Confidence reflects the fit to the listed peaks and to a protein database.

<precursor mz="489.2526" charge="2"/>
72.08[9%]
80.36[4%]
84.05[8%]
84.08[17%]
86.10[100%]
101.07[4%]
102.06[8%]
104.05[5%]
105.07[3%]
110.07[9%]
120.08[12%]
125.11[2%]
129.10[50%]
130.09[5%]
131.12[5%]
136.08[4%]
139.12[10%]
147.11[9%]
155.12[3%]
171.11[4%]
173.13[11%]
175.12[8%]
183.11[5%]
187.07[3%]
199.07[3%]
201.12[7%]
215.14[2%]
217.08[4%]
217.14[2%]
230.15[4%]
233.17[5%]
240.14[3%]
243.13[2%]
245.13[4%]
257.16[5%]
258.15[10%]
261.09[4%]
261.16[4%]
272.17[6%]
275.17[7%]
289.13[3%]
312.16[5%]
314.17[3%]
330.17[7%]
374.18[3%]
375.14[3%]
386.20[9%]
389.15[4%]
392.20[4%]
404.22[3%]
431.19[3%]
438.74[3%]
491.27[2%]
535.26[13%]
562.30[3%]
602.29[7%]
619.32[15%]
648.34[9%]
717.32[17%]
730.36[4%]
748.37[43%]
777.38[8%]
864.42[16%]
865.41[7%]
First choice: LSELMEQK
Match probability: 0.99
Modifications: none
Chemical formula: C41H72N10O15S
Share of listed intensity explained: 62%
Protein match: Segregation and condensation protein A (scpA, A0A0B7GYH5)
Residues: 113-120
Precursor neutral mass: 976.491 Da
Assigned peaks:
72.08[9%] <none>
80.36[4%] <none>
84.05[8%] <imm. E-H2O>
84.08[17%] <imm. K-NH3>
86.10[100%] <imm. L/I>
101.07[4%] <imm. Q>
102.06[8%] <imm. E>
104.05[5%] <imm. M>
105.07[3%] <none>
110.07[9%] <none>
120.08[12%] <none>
125.11[2%] <none>
129.10[50%] <y1-H2O>
130.09[5%] <y1-NH3>
131.12[5%] <none>
136.08[4%] <none>
139.12[10%] <none>
147.11[9%] <y1>
155.12[3%] <none>
171.11[4%] <none>
173.13[11%] <a2>
175.12[8%] <none>
183.11[5%] <b2-H2O>
187.07[3%] <none>
199.07[3%] <internal SE-H2O>
201.12[7%] <b2>
215.14[2%] <internal EL-CO>
217.08[4%] <internal SE>
217.14[2%] <internal LM-CO>
230.15[4%] <none>
233.17[5%] <none>
240.14[3%] <none>
243.13[2%] <internal EL>
245.13[4%] <internal LM>
257.16[5%] <y2-H2O>
258.15[10%] <y2-NH3>
261.09[4%] <internal ME>
261.16[4%] <none>
272.17[6%] <none>
275.17[7%] <y2>
289.13[3%] <none>
312.16[5%] <b3-H2O>
314.17[3%] <none>
330.17[7%] <b3>
374.18[3%] <internal ELM>
375.14[3%] <none>
386.20[9%] <y3-H2O>
389.15[4%] <internal MEQ>
392.20[4%] <none>
404.22[3%] <y3>
431.19[3%] <none>
438.74[3%] <none>
491.27[2%] <none>
535.26[13%] <y4>
562.30[3%] <none>
602.29[7%] <none>
619.32[15%] <none>
648.34[9%] <y5>
717.32[17%] <none>
730.36[4%] <none>
748.37[43%] <none>
777.38[8%] <y6>
864.42[16%] <y7>
865.41[7%] <none>

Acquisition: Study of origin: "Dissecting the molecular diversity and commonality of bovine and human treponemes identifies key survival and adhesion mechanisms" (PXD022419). Sample conditions: organism: Treponema phagedenis; material: cell pellet. The protein sample was treated with trypsin for digestion. Spectrometer: Q Exactive.